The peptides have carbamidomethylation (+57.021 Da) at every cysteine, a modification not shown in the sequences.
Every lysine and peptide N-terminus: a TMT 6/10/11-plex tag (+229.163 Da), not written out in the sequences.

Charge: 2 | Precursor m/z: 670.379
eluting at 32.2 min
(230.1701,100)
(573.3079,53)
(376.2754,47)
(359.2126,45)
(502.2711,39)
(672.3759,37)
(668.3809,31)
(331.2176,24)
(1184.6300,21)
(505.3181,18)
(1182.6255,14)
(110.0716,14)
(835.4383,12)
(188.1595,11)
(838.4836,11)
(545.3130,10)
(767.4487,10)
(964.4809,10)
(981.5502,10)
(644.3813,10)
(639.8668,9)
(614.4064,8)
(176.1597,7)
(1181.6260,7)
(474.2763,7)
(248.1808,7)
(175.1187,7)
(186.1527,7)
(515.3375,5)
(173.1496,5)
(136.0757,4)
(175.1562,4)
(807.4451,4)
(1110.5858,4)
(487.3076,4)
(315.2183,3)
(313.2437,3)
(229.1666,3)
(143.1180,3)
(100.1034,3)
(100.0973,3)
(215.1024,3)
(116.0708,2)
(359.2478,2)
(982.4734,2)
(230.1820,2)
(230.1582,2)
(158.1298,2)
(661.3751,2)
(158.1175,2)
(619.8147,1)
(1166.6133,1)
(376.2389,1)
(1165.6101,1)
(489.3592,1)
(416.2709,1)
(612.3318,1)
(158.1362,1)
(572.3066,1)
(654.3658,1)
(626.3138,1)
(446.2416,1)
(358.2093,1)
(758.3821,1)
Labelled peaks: 376.2754 -> y1 +K, 505.3181 -> y2 +E, 668.3809 -> y3 +Y, 767.4487 -> y4 +V, 838.4836 -> y5 +A, 981.5502 -> y6 +E(+14.02), 359.2126 -> b1 +E, 502.2711 -> b2 +E(+14.02), 573.3079 -> b3 +A, 672.3759 -> b4 +V, 835.4383 -> b5 +Y, 964.4809 -> b6 +E, 359.2478 -> y1-NH3, 487.3076 -> y2-H2O, 654.3658 -> b4-H2O, 331.2176 -> a1, 474.2763 -> a2, 545.3130 -> a3, 644.3813 -> a4, 807.4451 -> a5, 661.3751 -> prec-H2O++, 215.1024 -> int. E(+14.02)A, 136.0757 -> imm(Y), 230.1701 -> tag ion
First choice: EE(+14.02)AVYEK - 0.90
Modified residues: methylation on E2; Formula: C55[13C]8H100N10[15N]2O19; Monoisotopic mass: 1338.7437 Da; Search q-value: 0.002; Measured neutral mass: 1338.743 Da; Residues whose order the peaks leave open: none

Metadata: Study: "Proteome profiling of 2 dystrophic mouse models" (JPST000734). The sample comes from Mus musculus. Sample details: strain: C57BL/6 background; material: tibialis anterior muscle; health: mixed: healthy and Duchenne muscular dystrophy models; multiplexed genotypes: wild type, mdx, mdx52 (3 mice each); fraction: IEF fraction 50. Proteins were digested with trypsin. Instrument: Q Exactive; fragmentation: HCD.